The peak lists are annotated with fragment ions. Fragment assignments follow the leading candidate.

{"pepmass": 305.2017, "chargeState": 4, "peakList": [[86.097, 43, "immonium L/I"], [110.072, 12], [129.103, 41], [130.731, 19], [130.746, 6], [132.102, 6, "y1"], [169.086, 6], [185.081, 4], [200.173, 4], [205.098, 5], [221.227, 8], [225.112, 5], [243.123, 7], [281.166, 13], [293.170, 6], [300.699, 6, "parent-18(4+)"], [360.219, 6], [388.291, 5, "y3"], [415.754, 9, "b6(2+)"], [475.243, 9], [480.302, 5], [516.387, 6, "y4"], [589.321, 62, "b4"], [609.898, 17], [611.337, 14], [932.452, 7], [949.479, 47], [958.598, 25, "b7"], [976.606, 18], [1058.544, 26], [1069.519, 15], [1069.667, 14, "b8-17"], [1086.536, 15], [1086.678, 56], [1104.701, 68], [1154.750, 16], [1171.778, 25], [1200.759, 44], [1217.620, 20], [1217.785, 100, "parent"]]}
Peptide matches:
#1 RRFEIKKKL, 99%
Modifications: none | Formula: C56H100N18O12 | Monoisotopic mass: 1216.7768 Da | Mass error: +0.7 ppm | Intensity explained: 34% | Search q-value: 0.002 | Protein match: RNA polymerase-associated protein RTF1 homolog (RTF1, Q92541) | Location: 220-228 | Protein's organism: Homo sapiens | Precursor neutral mass: 1216.778 Da | Order not shown by the fragments: R1-E4

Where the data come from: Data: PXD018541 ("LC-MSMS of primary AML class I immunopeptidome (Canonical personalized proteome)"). Material from Homo sapiens was analysed. The sample: material: xenograft tumor from NSG mouse; clinical group: acute myeloid leukemia; extract: MHC class I peptides. Data were acquired on peptides that had not been treated with a protease. The spectra were recorded on Q Exactive HF.